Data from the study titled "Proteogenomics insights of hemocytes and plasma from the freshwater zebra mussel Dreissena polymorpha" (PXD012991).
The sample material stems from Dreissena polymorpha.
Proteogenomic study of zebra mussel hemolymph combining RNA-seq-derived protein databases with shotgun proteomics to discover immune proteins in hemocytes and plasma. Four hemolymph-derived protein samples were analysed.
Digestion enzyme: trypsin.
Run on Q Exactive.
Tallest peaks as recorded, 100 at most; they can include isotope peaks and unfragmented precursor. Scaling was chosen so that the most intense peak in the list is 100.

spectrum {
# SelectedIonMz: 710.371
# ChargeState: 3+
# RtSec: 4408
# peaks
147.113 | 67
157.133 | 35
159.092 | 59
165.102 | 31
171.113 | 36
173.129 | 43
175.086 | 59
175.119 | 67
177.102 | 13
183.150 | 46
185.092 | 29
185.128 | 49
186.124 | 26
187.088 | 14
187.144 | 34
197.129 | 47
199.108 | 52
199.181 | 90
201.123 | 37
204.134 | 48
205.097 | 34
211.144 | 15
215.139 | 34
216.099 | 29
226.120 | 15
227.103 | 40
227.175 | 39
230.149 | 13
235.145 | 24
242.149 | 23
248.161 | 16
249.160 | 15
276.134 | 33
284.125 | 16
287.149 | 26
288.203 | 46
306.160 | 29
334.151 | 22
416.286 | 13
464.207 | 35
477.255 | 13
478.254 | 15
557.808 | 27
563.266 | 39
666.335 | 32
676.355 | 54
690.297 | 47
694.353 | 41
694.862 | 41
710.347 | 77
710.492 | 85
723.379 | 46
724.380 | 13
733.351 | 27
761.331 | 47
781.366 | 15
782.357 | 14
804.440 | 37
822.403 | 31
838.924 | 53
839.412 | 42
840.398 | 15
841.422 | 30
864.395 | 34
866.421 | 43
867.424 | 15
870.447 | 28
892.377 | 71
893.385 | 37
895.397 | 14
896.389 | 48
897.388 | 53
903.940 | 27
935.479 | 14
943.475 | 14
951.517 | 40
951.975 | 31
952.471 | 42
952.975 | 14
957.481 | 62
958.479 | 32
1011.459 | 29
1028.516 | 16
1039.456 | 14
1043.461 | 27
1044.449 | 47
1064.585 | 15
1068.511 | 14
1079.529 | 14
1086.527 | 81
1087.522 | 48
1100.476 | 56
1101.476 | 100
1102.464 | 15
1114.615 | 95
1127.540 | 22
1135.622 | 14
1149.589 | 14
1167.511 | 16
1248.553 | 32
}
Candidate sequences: {"LIPEGPEEEALFKLGEETK": "99%"}
Mods: none; Formula: C96H153N21O33; Share of listed intensity explained: 16%; Bond coverage: 10 of 18; Measured neutral mass: 2128.091 Da; Order taken from the database: P3-E4, G5-E9, G15-E17
Ion assignments: 147.113: y1 | 248.161: y2 | 563.266: y5 | 676.355: y6 | 804.440: y7 | 951.517: y8 | 1064.585: y9 | 1135.622: y10 | 838.924: y15^2 | 951.975: y17^2 | 227.175: b2 | 230.149: y2-H2O | 943.475: y17-NH3^2 | 199.181: a2 | 952.471: y17^2 M+1 | 952.975: y17^2 M+2